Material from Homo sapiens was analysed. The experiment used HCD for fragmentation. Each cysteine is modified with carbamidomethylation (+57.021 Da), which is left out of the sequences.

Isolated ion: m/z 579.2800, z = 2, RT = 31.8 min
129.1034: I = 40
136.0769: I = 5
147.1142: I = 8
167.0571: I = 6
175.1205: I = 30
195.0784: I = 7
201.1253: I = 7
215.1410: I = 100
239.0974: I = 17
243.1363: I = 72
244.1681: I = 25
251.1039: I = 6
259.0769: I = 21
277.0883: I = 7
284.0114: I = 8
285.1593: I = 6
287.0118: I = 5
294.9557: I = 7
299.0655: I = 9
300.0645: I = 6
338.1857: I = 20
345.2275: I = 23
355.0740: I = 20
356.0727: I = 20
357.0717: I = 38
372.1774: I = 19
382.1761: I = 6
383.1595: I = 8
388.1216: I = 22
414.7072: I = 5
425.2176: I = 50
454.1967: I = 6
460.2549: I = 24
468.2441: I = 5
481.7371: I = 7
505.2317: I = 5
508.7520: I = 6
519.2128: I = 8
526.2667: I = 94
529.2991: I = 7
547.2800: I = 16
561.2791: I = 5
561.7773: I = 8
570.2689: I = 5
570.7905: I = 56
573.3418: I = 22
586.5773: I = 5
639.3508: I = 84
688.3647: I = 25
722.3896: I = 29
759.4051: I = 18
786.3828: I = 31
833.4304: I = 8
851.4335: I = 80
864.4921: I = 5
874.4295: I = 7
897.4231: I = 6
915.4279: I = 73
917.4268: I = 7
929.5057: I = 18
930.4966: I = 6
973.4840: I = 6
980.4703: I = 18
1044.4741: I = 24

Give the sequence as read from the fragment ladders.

Precursor (2+) at m/z 579.2800: neutral mass 1156.545 Da.

y series, C-terminal residue first, counted from water plus a proton (19.018):
y1 175.1205: +156.1027 = R
y2 338.1857: +163.0652 = Y
y3 425.2176: +87.0319 = S
y4 526.2667: +101.0491 = T
y5 639.3508: +113.0841 = L/I
y6 786.3828: +147.0320 = M(+15.99)
y7 915.4279: +129.0451 = E
y8 1044.4741: +129.0462 = E
MH+ exceeds the last y ion by 113.08, corresponding to L/I

b ladder, read from the N-terminal end, beginning with a proton (1.007):
b2 243.1363: +242.1290 = a gap (could be E + L/I, or K + N, in either order)
b3 372.1774: +129.0411 = E
b4 519.2128: +147.0354 = M(+15.99)

The peptide LEEM(ox)LTSYR is the match, with a theoretical mass of 1156.543 Da. The mass differences alone cannot distinguish L from I.

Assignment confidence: fairly confident, 90%
Assignments: 136.0769 imm(Y) | 175.1205 y1 | 215.1410 a2 | 243.1363 b2 | 251.1039 internal-SY | 259.0769 internal-EM(ox)-18 | 277.0883 internal-EM(ox) | 338.1857 y2 | 372.1774 b3 | 425.2176 y3 | 519.2128 b4 | 526.2667 y4 | 547.2800 prec-64^2 | 570.2689 prec-18^2 | 639.3508 y5 | 722.3896 y6-64 | 786.3828 y6 | 851.4335 y7-64 | 897.4231 y7-18 | 915.4279 y7 | 980.4703 y8-64 | 1044.4741 y8